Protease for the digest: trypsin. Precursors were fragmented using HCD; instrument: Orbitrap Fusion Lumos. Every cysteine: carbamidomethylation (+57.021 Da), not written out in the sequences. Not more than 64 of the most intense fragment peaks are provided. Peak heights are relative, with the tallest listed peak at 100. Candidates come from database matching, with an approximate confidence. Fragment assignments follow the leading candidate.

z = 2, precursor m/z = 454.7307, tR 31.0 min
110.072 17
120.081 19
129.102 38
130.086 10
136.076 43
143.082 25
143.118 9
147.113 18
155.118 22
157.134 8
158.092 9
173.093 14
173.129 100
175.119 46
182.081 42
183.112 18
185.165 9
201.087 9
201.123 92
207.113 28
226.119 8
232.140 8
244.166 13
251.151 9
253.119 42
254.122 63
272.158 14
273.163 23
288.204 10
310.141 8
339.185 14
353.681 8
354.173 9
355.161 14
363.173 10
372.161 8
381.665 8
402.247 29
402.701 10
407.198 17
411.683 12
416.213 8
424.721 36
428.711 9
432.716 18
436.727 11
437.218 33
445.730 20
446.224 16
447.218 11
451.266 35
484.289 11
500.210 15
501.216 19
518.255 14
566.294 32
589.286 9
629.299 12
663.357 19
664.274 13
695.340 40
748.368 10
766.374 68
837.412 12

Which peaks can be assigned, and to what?
136.08 -> imm. Y | 143.08 -> b2+ | 158.09 -> y1-NH3+ | 175.12 -> y1+ | 288.20 -> y2+ | 451.27 -> y3+ | 566.29 -> y4+ | 695.34 -> y5+ | 748.37 -> y6-H2O+ | 766.37 -> y6+ | 837.41 -> y7+

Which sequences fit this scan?
AAAEDYLR (90%)